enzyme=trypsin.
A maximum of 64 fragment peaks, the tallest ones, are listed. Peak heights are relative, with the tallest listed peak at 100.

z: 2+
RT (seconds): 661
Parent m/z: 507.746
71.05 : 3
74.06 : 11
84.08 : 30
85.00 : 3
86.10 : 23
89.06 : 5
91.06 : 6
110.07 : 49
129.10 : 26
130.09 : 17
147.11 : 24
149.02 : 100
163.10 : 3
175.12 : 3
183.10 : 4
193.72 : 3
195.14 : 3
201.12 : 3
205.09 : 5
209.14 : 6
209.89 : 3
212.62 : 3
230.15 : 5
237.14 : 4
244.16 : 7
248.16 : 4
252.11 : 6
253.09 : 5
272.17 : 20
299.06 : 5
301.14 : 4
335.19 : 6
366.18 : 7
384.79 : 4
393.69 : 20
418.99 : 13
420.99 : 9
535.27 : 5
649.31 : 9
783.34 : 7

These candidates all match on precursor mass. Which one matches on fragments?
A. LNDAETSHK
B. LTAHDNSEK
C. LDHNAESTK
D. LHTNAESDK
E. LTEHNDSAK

Best fit: C
Matches among the b and y ions: 1 for A, 1 for B, 7 for C, 1 for D and 1 for E.

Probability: 99%
Annotated peaks:
  74.06 immonium T
  84.08 immonium K-NH3
  86.10 immonium L/I
  110.07 immonium H
  129.10 y(1)-H2O
  130.09 y(1)-NH3
  147.11 y(1)
  201.12 a(2)
  230.15 y(2)-H2O
  248.16 y(2)
  335.19 y(3)
  366.18 b(3)
  393.69 y(7)^2
  535.27 y(5)
  649.31 y(6)